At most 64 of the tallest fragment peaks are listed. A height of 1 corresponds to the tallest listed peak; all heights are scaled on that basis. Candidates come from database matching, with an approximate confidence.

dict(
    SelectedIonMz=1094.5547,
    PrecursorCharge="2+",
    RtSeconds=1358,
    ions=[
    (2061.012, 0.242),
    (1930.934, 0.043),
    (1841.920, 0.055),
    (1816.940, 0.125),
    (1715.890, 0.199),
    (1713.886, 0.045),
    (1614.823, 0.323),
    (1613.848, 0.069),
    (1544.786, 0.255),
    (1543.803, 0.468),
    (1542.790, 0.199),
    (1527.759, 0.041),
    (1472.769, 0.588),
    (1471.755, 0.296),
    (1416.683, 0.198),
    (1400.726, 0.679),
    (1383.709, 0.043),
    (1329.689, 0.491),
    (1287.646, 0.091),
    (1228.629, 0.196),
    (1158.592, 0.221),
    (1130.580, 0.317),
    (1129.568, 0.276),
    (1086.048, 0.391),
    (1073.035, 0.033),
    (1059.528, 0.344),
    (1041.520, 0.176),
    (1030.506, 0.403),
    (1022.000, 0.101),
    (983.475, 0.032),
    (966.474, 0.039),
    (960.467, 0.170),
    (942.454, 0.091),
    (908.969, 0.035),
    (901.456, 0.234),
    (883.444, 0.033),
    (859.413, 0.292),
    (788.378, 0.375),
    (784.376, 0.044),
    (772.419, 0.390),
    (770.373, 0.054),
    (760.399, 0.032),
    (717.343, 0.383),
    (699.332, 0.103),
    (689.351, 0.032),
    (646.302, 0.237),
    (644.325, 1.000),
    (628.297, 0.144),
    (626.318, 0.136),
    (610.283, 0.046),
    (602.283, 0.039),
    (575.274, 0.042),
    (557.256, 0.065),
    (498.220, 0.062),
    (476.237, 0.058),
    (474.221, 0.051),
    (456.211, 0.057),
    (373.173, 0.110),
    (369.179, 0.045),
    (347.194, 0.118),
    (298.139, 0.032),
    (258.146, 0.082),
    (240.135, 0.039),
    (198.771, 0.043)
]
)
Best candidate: KEDTTAAAATVVEEKPAEAEK
Estimated probability: 0.99
Competing matches: none close
PTMs: none
Molecular formula: C92H154N24O37
Calculated mass: 2187.0907 Da
Intensity explained: 80%
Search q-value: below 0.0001
Species: Sordaria macrospora
Measured neutral mass: 2187.095 Da
Stretches of unproven order: K1-E2, P16-A17, A19-K21
Matched peaks:
m/z 240.135: b2-H2O
m/z 258.146: b2
m/z 298.139: PAE internal
m/z 347.194: y3
m/z 369.179: PAEA internal
m/z 373.173: b3
m/z 456.211: b4-H2O
m/z 474.221: b4
m/z 476.237: y4
m/z 498.220: PAEAE internal
m/z 557.256: b5-H2O
m/z 575.274: b5
m/z 626.318: y6-H2O
m/z 628.297: b6-H2O
m/z 644.325: y6
m/z 646.302: b6
m/z 699.332: b7-H2O
m/z 717.343: b7
m/z 770.373: b8-H2O
m/z 772.419: y7
m/z 788.378: b8
m/z 859.413: b9
m/z 883.444: y8-H2O
m/z 901.456: y8
m/z 942.454: b10-H2O
m/z 960.467: b10
m/z 1022.000: y20-NH3^2
m/z 1030.506: y9
m/z 1041.520: b11-H2O
m/z 1059.528: b11
m/z 1086.048: parent-NH3^2
m/z 1129.568: y10
m/z 1130.580: y10 13C
m/z 1158.592: b12
m/z 1228.629: y11
m/z 1287.646: b13
m/z 1329.689: y12
m/z 1383.709: y13-NH3
m/z 1400.726: y13
m/z 1416.683: b14
m/z 1471.755: y14
m/z 1527.759: b15-NH3
m/z 1542.790: y15
m/z 1544.786: b15
m/z 1613.848: y16
m/z 1841.920: b18
m/z 1930.934: y19

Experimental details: Source organism: Sordaria macrospora. The protease here was trypsin.